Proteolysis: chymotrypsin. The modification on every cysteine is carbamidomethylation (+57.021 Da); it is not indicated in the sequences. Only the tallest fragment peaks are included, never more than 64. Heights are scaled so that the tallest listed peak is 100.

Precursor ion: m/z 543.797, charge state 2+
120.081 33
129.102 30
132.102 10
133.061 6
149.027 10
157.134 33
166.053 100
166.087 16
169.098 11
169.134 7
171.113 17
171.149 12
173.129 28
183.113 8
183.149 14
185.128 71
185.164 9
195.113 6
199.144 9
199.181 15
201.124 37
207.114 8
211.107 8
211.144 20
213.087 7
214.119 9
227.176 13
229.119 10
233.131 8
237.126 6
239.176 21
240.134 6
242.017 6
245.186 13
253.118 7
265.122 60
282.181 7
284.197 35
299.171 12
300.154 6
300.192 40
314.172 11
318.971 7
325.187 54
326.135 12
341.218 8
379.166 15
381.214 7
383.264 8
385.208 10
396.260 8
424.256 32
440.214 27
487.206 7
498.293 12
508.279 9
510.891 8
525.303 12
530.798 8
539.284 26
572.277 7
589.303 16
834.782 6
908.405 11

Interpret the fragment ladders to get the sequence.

Converting the precursor at m/z 543.797 (2+) to neutral mass gives 1085.579 Da.

From a start of water plus a proton (19.018), the y ions read from the C-terminal end:
y1 166.053: +147.035 = M(+15.99)
y2 265.122: +99.069 = V
y3 379.166: +114.044 = N
y5 589.303: +210.137 = tentatively L/I + P, order unknown
Interval from the last y ion to the full peptide (MH+): 497.28 = a gap that this step does not resolve

b ladder as read from the N-terminus, with a proton (1.007) as the base:
b2 185.128: +184.121 = tentatively A + L/I, order unknown
b3 284.197: +99.069 = V
b4 383.264: +99.067 = V
b5 498.293: +115.029 = D

Putting the steps together: [gap 184.121]VVD[gap 210.137]NVM[+15.9949]. This is not a full sequence.

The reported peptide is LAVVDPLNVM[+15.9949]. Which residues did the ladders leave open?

Gap 184.121 -> LA (184.121)
Gap 210.137 -> PL (210.137)
Calculated mass 1085.579 Da; observed 1085.579 Da.

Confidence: near certain
What each peak is:
a2: 157.134
y1: 166.053
b2: 185.128
y2-CH4SO: 201.124
y2: 265.122
b3: 284.197
VVD internal: 314.172
PLN internal: 325.187
y3: 379.166
b4: 383.264
AVVD internal: 385.208
PLNV internal: 424.256
DPLN internal: 440.214
b5: 498.293
y5-CH4SO: 525.303
y5-NH3: 572.277
y5: 589.303